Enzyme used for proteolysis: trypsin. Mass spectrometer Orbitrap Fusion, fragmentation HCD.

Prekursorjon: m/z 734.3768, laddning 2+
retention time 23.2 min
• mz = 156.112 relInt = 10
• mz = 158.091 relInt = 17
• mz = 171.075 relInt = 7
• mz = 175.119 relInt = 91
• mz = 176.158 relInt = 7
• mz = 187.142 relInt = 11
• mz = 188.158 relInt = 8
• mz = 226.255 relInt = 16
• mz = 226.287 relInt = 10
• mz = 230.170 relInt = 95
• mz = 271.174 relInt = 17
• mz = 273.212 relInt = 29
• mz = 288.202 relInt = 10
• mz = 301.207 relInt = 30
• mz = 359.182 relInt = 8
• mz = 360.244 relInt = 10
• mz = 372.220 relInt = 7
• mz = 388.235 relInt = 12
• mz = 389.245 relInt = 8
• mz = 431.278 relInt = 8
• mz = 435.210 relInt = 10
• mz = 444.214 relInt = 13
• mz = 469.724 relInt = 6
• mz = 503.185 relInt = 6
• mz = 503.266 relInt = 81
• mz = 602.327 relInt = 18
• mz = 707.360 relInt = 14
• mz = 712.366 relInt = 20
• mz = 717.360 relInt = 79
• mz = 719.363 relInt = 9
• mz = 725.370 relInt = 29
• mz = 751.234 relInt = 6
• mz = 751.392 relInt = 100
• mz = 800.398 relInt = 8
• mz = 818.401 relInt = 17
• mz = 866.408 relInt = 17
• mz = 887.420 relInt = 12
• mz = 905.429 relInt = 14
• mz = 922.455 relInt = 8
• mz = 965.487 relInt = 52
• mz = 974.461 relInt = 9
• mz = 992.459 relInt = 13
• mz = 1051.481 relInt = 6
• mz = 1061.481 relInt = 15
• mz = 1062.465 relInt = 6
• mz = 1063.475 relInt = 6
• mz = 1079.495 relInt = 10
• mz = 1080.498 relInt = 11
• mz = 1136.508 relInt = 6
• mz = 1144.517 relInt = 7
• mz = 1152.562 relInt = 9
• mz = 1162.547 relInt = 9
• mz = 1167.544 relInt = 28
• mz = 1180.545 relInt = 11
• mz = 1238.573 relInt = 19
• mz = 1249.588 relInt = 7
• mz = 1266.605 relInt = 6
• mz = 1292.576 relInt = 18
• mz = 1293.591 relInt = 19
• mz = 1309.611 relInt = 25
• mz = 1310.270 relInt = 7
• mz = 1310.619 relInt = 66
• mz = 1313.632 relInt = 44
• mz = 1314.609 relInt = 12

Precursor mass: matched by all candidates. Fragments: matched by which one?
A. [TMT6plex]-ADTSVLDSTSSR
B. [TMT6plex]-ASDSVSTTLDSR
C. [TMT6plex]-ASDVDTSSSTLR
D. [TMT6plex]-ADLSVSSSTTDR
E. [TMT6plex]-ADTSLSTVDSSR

The answer is C. The b and y ions that match come to 3 for A, 7 for B, 18 for C, 3 for D and 3 for E.

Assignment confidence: secure
Fragment annotation:
ion	m/z
y1-NH3	158.091
y1	175.119
whole tag	230.170
y2-NH3	271.174
a1	273.212
y2	288.202
b1	301.207
a2	360.244
y3-NH3	372.220
b2	388.235
y3	389.245
b3	503.266
b4	602.327
b5	717.360
prec-H2O++	725.370
y7	751.392
b6-H2O	800.398
b6	818.401
y8	866.408
b7-H2O	887.420
b7	905.429
y9	965.487
b8-H2O	974.461
b8	992.459
b9-H2O	1061.481
y10-NH3	1063.475
b9	1079.495
y10	1080.498
b10-H2O	1162.547
y11	1167.544
b10	1180.545